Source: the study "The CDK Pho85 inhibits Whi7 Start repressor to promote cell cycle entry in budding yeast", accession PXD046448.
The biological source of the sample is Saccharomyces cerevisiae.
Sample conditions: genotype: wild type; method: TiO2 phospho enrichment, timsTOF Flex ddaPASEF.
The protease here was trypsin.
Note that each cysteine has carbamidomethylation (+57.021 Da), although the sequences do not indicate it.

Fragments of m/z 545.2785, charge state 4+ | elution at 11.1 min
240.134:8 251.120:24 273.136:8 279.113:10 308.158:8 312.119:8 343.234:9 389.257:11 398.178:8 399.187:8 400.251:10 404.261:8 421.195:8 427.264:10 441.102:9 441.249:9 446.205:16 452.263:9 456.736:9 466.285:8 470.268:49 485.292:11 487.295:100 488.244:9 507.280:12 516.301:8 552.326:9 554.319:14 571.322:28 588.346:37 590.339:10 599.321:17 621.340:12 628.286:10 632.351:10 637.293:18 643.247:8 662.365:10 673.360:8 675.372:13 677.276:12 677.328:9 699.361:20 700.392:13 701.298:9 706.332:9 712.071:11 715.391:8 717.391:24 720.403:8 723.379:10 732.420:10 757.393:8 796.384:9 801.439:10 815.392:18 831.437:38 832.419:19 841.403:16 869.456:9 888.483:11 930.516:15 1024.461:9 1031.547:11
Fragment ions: 487.295 -> y4 | 588.346 -> y5 +T | 717.391 -> y6 +E | 831.437 -> y7 +N | 930.516 -> y8 +V | 1031.547 -> y9 +T | 279.113 -> b2 +MF | 621.340 -> b5 +LKT | 470.268 -> y4-NH3 | 571.322 -> y5-NH3 | 507.280 -> y9-H2O^2 | 700.392 -> b6-H2O | 251.120 -> a2 | 343.234 -> internal LKT | 389.257 -> internal FLK | 441.249 -> internal KTPN
ID: MFLKTPNWETVNETPKSR - 90%
Elemental formula: C97H152N26O29S
Monoisotopic mass: 2177.0939 Da
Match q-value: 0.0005
Organism: Saccharomyces cerevisiae